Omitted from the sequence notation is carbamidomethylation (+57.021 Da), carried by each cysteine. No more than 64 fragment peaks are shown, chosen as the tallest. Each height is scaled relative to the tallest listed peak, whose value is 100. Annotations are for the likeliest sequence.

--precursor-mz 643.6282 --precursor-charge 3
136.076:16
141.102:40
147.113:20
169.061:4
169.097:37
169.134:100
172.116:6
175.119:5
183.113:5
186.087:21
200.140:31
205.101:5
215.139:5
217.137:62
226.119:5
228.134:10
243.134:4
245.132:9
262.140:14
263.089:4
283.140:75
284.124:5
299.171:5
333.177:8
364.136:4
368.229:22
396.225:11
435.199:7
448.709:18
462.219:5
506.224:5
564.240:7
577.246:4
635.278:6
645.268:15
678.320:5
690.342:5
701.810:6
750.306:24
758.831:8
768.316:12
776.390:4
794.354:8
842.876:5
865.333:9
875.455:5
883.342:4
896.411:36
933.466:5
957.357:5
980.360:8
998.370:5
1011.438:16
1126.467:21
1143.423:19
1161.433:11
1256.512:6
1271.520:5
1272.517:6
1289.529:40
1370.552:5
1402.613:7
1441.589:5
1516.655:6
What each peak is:
m/z 147.11: y1 +K
m/z 262.14: y2 +D
m/z 333.18: y3 +A
m/z 462.22: y4 +E
m/z 577.25: y5 +D
m/z 896.41: y7 +YR
m/z 448.71: y7^2
m/z 1011.44: y8 +D
m/z 506.22: y8^2
m/z 1126.47: y9 +D
m/z 1289.53: y10 +Y
m/z 645.27: y10^2
m/z 1402.61: y11 +I
m/z 701.81: y11^2
m/z 1516.66: y12 +N
m/z 758.83: y12^2
m/z 794.35: y13^2 +A
m/z 842.88: y14^2 +P
m/z 245.13: b2 +IM
m/z 1271.52: y10-18
m/z 217.14: a2
m/z 141.10: int. PA-28
m/z 169.10: int. PA
m/z 186.09: int. AN
m/z 200.14: int. NI-28
m/z 228.13: int. NI
m/z 283.14: int. PAN
m/z 299.17: int. ANI
m/z 396.23: int. PANI
m/z 435.20: int. DYR
m/z 564.24: int. YRDE
m/z 136.08: Y immonium
m/z 1272.52: y10-18 M+1
Peptide: IMPANIYDDYRDEADK (confidence 99%)
Modifications: none; Molecular formula: C83H125N21O30S; Calculated mass: 1927.8622 Da; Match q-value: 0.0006; Measured neutral mass: 1927.863 Da; Peptide ends: one end was not made by the enzyme

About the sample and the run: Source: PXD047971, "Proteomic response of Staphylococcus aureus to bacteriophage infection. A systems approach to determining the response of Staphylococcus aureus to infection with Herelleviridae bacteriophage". Organism of origin: Staphylococcus aureus. The sample: strain: SA191REV (sequence type 239); material: cells; medium: LB. Enzymatic digestion was performed using trypsin. The instrument in this experiment was Q Exactive HF.